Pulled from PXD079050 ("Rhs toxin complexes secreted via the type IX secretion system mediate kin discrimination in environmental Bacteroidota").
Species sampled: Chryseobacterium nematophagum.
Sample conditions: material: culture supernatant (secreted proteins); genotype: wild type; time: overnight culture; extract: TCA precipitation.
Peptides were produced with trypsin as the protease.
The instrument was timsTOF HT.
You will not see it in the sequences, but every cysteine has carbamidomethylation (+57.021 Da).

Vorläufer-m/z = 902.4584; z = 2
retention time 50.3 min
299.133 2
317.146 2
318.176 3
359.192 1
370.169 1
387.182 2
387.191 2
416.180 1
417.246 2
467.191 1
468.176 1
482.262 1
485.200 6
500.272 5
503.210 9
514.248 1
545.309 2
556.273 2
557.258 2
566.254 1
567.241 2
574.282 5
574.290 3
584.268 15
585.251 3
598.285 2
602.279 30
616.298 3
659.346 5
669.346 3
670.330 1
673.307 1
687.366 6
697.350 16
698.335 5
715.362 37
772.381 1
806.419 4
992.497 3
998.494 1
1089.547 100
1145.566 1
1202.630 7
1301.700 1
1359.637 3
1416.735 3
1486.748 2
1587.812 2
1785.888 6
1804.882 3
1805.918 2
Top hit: SQTADVIPWFNQVGGGK
Probability: 99%
Lower-ranked matches: none in contention
Mods: none
Calculated monoisotopic mass: 1802.8951 Da
Matched intensity: 85%
Bond coverage: 11 of 16
Ion assignments: {"b3-18": 299.13, "b3": 317.15, "y4": 318.18, "b4-18": 370.17, "QTAD internal": 416.18, "y5": 417.25, "b5-18": 485.20, "b5": 503.21, "y6": 545.31, "a6": 574.28, "b6-18": 584.27, "b6-17": 585.25, "b6": 602.28, "y7": 659.35, "PWFNQ internal": 673.31, "a7": 687.37, "b7-18": 697.35, "b7-17": 698.34, "b7": 715.36, "PWFNQV internal": 772.38, "y8": 806.42, "y9": 992.50, "b9": 998.49, "y10": 1089.55, "b10": 1145.57, "y11": 1202.63, "y12": 1301.70, "y13": 1416.74, "b13": 1486.75}